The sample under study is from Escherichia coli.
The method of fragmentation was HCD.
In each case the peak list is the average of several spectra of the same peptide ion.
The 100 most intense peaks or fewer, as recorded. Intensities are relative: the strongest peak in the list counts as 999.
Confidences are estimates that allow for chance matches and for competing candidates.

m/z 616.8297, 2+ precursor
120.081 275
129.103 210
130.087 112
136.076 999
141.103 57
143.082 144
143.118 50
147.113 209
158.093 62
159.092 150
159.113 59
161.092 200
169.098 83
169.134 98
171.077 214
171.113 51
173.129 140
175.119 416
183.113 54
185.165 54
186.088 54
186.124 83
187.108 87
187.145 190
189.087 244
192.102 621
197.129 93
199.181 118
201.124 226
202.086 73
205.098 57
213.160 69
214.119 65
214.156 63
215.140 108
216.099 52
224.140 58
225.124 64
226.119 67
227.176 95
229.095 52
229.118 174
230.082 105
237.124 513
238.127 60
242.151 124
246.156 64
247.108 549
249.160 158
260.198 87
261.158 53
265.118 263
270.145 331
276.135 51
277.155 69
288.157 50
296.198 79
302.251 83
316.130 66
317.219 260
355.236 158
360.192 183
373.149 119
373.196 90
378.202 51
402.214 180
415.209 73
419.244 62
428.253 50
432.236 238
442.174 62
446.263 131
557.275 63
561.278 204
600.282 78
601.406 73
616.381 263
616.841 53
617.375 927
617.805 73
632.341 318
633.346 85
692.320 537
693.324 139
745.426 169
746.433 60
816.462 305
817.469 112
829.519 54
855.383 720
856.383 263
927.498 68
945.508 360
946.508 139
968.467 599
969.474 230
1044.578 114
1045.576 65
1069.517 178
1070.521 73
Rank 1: STVEAIWEGIK (0.99)
Molecular formula: C56H89N13O18
Bond coverage: 9 of 10
Residues whose order the peaks leave open: S1-T2
Ion assignments:
mz,ion
129.10,y1-H2O
130.09,y1-NH3
147.11,y1
159.09,W immonium
161.09,a2
171.08,b2-H2O
189.09,b2
260.20,y2
270.15,b3-H2O
288.16,b3
317.22,y3
373.15,int WEG
428.25,y4-H2O
446.26,y4
632.34,y5
633.35,y5 iso1
745.43,y6
746.43,y6 iso1
816.46,y7
817.47,y7 iso1
927.50,y8-H2O
945.51,y8
946.51,y8 iso1
1044.58,y9
1045.58,y9 iso1